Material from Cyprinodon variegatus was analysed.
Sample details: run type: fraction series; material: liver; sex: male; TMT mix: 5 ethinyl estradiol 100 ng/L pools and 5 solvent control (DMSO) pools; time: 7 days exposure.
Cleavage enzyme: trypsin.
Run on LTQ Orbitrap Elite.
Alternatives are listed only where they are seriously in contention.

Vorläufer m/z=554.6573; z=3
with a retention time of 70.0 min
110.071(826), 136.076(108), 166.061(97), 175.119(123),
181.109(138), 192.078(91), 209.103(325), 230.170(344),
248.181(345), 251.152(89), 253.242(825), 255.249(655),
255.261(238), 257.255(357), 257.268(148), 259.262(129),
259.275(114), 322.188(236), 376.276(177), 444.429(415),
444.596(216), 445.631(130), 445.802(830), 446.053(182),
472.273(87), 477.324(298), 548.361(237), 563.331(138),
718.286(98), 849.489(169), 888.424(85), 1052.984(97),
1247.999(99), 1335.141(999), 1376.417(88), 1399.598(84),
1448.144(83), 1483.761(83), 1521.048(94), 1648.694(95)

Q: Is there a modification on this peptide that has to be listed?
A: Yes, the peptide has a TMT 6/10/11-plex tag on K13.

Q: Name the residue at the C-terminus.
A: Lysine [K].

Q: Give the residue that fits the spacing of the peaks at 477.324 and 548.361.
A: Gap of 71.037 observed, consistent with residue mass 71.037 for alanine (A).

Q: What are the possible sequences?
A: {"AHLLQHLDSVATK[+229.1629]": "confident"}

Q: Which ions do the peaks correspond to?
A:
Imm-H: 110.071
a2: 181.109
b2: 209.103
whole tag: 230.170
b3: 322.188
y1: 376.276
y2: 477.324
y3: 548.361
b5: 563.331
y6: 849.489

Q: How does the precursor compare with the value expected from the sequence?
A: The m/z calculates to 554.6561, so the error is +2.2 ppm.